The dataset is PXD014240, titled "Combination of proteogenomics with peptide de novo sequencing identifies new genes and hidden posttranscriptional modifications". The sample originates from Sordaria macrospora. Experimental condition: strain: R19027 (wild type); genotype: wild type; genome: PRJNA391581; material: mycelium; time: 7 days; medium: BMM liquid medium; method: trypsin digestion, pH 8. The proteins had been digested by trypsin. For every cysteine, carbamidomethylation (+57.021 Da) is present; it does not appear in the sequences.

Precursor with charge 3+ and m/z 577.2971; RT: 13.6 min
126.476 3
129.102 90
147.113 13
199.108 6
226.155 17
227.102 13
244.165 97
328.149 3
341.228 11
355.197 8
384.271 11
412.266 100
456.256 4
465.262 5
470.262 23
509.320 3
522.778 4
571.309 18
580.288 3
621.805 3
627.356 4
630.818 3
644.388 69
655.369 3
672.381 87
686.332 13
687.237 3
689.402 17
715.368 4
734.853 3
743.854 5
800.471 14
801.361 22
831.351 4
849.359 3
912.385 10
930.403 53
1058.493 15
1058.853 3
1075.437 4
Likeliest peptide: RALAPYKEDDTPEPK
Confidence: 99%
PTMs: none; Monoisotopic mass: 1728.8683 Da; Precursor error: +0.7 ppm; Intensity explained: 94%; Protein: Chitin synthase (SMACR_03109, A0A8S8ZZ70); Location: 819-833; Protein's organism: Sordaria macrospora; Observed mass: 1728.869 Da; Residues whose order the peaks leave open: R1-L3, P12-E13
Assignments:
b4	412.266
y2	244.165
y1-H2O	129.102
b6	672.381
a6	644.388
y8	930.403
y4	470.262
y7	801.361
y5	571.309
y2-H2O	226.155
y9	1058.493
b7	800.471
int(PE)	227.102
y6	686.332
y1	147.113
b3	341.228
a4	384.271
y8-H2O	912.385
y3-H2O	355.197
int(TP)	199.108
b13++	743.854
b8++	465.262
b8-H2O++	456.256
b9++	522.778
b10++	580.288
b11-H2O++	621.805
b13-H2O++	734.853
b5	509.320
int(TPE)	328.149
b11++	630.818